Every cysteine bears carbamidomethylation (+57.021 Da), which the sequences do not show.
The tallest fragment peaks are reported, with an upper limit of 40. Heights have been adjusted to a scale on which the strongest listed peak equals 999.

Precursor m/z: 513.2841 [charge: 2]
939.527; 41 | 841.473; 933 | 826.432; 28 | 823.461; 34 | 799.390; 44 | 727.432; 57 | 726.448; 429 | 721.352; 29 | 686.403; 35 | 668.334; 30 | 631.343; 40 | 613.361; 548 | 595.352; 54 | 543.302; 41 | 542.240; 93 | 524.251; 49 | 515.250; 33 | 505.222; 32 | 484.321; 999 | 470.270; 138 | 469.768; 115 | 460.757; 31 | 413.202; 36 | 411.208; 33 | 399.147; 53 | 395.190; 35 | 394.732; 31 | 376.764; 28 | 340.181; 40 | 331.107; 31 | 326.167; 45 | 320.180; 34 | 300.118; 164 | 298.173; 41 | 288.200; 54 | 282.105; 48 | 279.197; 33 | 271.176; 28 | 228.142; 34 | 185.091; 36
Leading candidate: SPDLEPVLR, 99%
PTMs: none | Calculated mass: 1024.5553 Da | Precursor mass error: -1.6 ppm | Share of listed intensity explained: 79% | Backbone bonds with an ion: 6 of 8 | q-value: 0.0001 | Neutral mass: 1024.554 Da | Residues the ladder does not order: P6-V7, L8-R9
Interpreted peaks:
939.527; 41 (none) | 841.473; 933 (y7) | 826.432; 28 (none) | 823.461; 34 (y7-H2O) | 799.390; 44 (none) | 727.432; 57 (none) | 726.448; 429 (y6) | 721.352; 29 (none) | 686.403; 35 (none) | 668.334; 30 (none) | 631.343; 40 (none) | 613.361; 548 (y5) | 595.352; 54 (y5-H2O) | 543.302; 41 (none) | 542.240; 93 (b5) | 524.251; 49 (none) | 515.250; 33 (none) | 505.222; 32 (none) | 484.321; 999 (y4) | 470.270; 138 (none) | 469.768; 115 (y8^2) | 460.757; 31 (y8-H2O^2) | 413.202; 36 (b4) | 411.208; 33 (none) | 399.147; 53 (none) | 395.190; 35 (b4-H2O) | 394.732; 31 (none) | 376.764; 28 (none) | 340.181; 40 (none) | 331.107; 31 (none) | 326.167; 45 (internal-PDL) | 320.180; 34 (none) | 300.118; 164 (b3) | 298.173; 41 (none) | 288.200; 54 (y2) | 282.105; 48 (b3-H2O) | 279.197; 33 (none) | 271.176; 28 (y2-NH3) | 228.142; 34 (none) | 185.091; 36 (b2)

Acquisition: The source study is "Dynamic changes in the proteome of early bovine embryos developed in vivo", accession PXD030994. The biological material was derived from Bos taurus. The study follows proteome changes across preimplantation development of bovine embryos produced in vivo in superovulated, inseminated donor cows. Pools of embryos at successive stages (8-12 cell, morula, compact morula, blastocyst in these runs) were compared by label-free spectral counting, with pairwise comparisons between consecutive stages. Sample details: strain: Holstein (donor dams); material: pooled embryos; setting: developed in vivo; time: blastocyst. The digest was prepared with trypsin. The instrument was timsTOF Pro.